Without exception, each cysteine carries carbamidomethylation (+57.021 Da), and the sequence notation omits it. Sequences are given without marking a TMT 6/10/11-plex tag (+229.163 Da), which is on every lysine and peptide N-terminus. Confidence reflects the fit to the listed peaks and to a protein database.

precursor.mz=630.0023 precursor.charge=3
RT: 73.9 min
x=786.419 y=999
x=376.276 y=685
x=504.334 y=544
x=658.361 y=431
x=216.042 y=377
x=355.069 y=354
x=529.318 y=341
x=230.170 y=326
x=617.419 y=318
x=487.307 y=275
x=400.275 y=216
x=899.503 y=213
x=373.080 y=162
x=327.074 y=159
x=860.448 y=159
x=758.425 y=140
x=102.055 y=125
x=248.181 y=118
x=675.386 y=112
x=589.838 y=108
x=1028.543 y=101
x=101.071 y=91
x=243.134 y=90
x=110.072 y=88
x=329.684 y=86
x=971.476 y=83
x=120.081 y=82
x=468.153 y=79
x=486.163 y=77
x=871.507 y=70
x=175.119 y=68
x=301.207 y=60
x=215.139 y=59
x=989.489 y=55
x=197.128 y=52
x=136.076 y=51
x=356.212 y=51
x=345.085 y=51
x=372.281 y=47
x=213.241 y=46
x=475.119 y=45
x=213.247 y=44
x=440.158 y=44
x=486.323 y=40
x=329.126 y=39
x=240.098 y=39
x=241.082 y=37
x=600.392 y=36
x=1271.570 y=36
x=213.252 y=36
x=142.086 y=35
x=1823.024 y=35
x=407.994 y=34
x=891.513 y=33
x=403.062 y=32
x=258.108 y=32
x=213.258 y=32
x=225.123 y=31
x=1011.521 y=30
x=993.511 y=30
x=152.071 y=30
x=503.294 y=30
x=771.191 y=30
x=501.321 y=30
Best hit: AVEEQIEY(ph)LQK
Estimated probability: 99%
PTMs: phosphorylation on Y8
Theoretical neutral mass: 1886.9796 Da
Precursor mass error: +2.9 ppm
Matched intensity: 82%
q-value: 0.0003
Precursor neutral mass: 1886.985 Da
Order taken from the database: none
Peak assignments: 786.419 b5, 376.276 y1, 504.334 y2, 658.361 b4, 216.042 immonium Y(ph), 355.069 internal EY(ph)-H2O, 529.318 b3, 230.170 tag ion, 617.419 y3, 487.307 y2-NH3, 400.275 b2, 899.503 b6, 373.080 internal EY(ph), 860.448 y4, 758.425 a5, 102.055 immonium E, 1028.543 b7, 101.071 immonium Q, 243.134 internal IE, 971.476 y5-H2O, 468.153 internal IEY(ph)-H2O, 486.163 internal IEY(ph), 871.507 a6, 301.207 b1, 215.139 internal IE-CO, 989.489 y5, 136.076 immonium Y, 345.085 internal EY(ph)-CO, 372.281 a2, 486.323 y2-H2O, 240.098 internal EQ-H2O, 600.392 y3-NH3, 1271.570 b8, 258.108 internal EQ, 225.123 internal IE-H2O, 1011.521 b7-NH3, 501.321 a3

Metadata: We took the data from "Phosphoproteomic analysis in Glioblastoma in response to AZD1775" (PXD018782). The sample originates from Homo sapiens. The sample: strain: patient-derived xenograft line GBM84; material: glioblastoma xenograft tumour tissue; health: glioblastoma; method: TMT6plex labelling. Digestion was done with trypsin. Fragment ions were generated by HCD.